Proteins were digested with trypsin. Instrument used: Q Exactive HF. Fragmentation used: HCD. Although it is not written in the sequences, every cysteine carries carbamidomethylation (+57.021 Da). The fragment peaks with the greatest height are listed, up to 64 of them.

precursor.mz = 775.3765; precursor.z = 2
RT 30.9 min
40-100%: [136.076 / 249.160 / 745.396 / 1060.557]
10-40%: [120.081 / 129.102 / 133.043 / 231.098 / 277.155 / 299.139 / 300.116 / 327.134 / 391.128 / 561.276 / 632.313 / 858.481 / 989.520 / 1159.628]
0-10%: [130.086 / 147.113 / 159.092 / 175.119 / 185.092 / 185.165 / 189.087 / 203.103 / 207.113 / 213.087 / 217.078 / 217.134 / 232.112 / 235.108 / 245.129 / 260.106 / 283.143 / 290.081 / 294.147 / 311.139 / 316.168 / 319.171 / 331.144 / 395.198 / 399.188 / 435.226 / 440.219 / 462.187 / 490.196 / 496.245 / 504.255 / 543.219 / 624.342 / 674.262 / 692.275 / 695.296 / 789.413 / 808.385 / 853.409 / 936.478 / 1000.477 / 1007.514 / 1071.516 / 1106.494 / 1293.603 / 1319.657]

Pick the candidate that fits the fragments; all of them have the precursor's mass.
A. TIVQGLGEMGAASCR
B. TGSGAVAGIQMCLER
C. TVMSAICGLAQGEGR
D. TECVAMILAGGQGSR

Choose D, TECVAMILAGGQGSR.

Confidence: firm
Assigned peaks: C(cam) immonium 133.04; y(1) 175.12; a(2) 203.10; b(2)-H2O 213.09; b(2) 231.10; AMI internal 316.17; y(3) 319.17; CVA internal 331.14; b(3) 391.13; CVAM internal 462.19; b(4) 490.20; y(5) 504.26; b(5)-H2O 543.22; y(6) 561.28; y(7) 632.31; b(6)-H2O 674.26; b(6) 692.28; y(8) 745.40; y(9) 858.48; y(10) 989.52; y(11) 1060.56; y(12) 1159.63; y(13) 1319.66